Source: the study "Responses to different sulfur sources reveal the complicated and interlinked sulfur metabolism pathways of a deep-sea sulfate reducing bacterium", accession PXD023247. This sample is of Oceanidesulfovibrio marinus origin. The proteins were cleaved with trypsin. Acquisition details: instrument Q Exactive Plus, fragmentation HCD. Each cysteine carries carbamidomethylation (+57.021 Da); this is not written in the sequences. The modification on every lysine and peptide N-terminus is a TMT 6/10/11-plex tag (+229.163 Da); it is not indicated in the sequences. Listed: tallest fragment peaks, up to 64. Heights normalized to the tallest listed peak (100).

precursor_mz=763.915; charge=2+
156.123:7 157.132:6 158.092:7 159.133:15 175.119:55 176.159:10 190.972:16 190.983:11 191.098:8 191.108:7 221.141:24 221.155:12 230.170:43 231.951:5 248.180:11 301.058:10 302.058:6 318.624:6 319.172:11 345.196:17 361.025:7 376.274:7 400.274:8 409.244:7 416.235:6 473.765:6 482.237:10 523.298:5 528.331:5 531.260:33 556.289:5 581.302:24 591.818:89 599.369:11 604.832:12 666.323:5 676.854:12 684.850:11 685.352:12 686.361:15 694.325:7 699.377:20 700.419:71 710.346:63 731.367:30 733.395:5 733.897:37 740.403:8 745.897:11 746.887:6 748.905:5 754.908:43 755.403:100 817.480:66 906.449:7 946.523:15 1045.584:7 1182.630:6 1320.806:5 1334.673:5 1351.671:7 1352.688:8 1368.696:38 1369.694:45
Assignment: DKDEVYGSR
Certainty: 0.99
Runners-up: nothing close
Mods: only the fixed ones; Calculated mass: 1525.8142 Da; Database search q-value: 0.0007; Protein match: Protein RecA (recA, A0ABX6NL52); Protein positions: 240-248; Protein's organism: Oceanidesulfovibrio marinus; Neutral mass: 1525.815 Da
Fragment annotation: [(755.403, "prec-NH3²⁺"), (591.818, "y8²⁺"), (817.480, "b3"), (710.346, "y6"), (175.119, "y1"), (230.170, "tag ion"), (754.908, "prec-H2O²⁺"), (581.302, "y5"), (345.196, "b1"), (946.523, "b4"), (676.854, "b8²⁺"), (604.832, "b6²⁺"), (319.172, "y3"), (482.237, "y4"), (1045.584, "b5"), (158.092, "y1-NH3"), (473.765, "b4²⁺"), (1182.630, "y8"), (523.298, "b5²⁺")]